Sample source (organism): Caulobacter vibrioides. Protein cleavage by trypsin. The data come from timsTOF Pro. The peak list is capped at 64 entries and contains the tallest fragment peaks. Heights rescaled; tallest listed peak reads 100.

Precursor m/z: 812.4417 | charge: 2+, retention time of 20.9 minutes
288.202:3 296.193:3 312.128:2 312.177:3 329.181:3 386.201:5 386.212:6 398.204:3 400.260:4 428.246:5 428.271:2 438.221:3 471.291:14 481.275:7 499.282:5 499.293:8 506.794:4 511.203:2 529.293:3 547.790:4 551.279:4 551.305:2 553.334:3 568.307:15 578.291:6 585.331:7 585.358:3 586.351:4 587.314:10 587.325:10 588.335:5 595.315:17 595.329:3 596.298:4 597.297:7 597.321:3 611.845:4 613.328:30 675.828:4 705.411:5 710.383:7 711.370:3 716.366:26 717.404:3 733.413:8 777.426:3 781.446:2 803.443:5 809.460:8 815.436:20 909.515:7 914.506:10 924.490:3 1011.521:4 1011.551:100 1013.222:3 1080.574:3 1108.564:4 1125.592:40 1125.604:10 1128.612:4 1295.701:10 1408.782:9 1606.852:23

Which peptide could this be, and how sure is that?
1) ASGLGLNPVVEGQNLR (99%)

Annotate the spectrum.
y2 288.202
b4 329.181
b5 386.201
a6 471.291
b6-H2O 481.275
b6 499.293
a7 585.331
y5 587.325
b7-H2O 595.315
b7-NH3 596.298
b7 613.328
b8 710.383
y6 716.366
y14^2 733.413
parent-H2O^2 803.443
b9 809.460
y7 815.436
y8 914.506
y9 1011.551
y10-NH3 1108.564
y10 1125.604
y12 1295.701
y13 1408.782